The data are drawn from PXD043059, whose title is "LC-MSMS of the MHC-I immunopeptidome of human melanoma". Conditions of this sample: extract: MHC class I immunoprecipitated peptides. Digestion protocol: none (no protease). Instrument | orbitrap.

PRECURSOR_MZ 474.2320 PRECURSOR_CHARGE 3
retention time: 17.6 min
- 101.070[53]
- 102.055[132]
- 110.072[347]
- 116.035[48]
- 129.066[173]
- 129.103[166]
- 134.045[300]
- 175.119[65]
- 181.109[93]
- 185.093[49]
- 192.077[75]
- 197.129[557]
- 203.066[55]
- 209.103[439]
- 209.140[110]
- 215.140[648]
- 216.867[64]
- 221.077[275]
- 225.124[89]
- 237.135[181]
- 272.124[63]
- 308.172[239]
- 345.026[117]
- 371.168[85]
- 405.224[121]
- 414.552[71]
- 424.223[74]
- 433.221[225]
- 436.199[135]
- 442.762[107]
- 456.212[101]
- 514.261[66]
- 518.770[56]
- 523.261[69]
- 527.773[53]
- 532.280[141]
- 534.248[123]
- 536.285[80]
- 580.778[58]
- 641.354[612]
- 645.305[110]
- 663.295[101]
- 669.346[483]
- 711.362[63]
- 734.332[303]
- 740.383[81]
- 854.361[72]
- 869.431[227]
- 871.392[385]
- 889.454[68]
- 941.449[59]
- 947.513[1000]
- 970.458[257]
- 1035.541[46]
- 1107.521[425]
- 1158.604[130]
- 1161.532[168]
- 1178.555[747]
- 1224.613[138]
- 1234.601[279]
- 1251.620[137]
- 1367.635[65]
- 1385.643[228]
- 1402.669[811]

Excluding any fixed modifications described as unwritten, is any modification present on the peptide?
No, there is none to report.

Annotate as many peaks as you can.
1178.555 = y11, 215.140 = a2, 669.346 = b6-H2O, 209.103 = int. AH, 1107.521 = y10, 871.392 = y8, 110.072 = Imm-H, 734.332 = y7, 134.045 = y1, 221.077 = y2, 970.458 = y9, 308.172 = int. AHV, 869.431 = b8-H2O, 433.221 = b4-H2O, 237.135 = int. HV, 1161.532 = y11-NH3, 436.199 = y8^2+, 102.055 = a1, 534.248 = y5, 209.140 = int. HV-CO, 663.295 = y6, 181.109 = int. AH-CO, 225.124 = b2-H2O, 740.383 = b7-H2O, 854.361 = y8-NH3, 580.778 = y11-H2O^2+, 203.066 = y2-H2O, 101.070 = Imm-Q, 527.773 = b10-H2O^2+, 116.035 = y1-H2O

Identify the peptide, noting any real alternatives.
EIAHVHAEKGQSD, probability 99%